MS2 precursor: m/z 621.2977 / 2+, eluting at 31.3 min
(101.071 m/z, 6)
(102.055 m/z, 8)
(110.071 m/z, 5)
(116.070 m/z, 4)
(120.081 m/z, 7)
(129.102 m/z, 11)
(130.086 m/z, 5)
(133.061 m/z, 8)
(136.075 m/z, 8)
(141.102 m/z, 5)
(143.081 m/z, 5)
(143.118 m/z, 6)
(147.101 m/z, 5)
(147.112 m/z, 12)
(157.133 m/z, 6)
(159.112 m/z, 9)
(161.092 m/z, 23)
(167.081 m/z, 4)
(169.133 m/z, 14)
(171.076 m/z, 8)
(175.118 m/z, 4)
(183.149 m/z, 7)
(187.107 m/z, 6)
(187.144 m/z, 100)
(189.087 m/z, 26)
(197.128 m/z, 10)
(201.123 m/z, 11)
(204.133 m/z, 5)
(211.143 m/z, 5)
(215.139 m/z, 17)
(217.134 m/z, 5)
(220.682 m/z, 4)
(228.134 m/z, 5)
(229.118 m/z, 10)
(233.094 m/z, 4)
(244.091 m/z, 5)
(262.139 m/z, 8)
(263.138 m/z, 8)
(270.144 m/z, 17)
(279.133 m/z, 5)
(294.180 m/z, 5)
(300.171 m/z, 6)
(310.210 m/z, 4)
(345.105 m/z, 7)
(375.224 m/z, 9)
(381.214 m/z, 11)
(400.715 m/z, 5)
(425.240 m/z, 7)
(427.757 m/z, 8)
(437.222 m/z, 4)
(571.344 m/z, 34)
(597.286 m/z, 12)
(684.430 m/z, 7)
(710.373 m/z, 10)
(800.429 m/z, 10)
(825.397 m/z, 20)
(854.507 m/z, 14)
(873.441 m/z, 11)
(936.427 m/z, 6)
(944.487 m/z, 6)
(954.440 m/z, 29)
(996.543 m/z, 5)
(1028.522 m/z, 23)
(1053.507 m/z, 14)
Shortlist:
1. TSVEDLSESFK	high
Formula: C53H84N12O22 | Precursor mass error: -1.2 ppm | Intensity explained: 32% | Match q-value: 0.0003 | Specificity: one end was not made by the enzyme | Residues whose order the peaks leave open: T1-S2, S7-E8
Annotation: 147.112 -> y1, 294.180 -> y2, 381.214 -> y3, 597.286 -> y5, 710.373 -> y6, 825.397 -> y7, 954.440 -> y8, 1053.507 -> y9, 189.087 -> b2, 129.102 -> y1-18, 130.086 -> y1-17, 936.427 -> y8-18, 171.076 -> b2-18, 270.144 -> b3-18, 161.092 -> a2, 102.055 -> imm. E, 120.081 -> imm. F

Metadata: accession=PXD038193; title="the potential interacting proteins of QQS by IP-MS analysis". Sample organism: Arabidopsis thaliana. Conditions of this sample: material: anthers; time: flower stage 12-15; genotype: wild type; extract: anti-FLAG immunoprecipitation. Proteins were subjected to digestion with trypsin. Note that the data were acquired on LTQ with HCD fragmentation.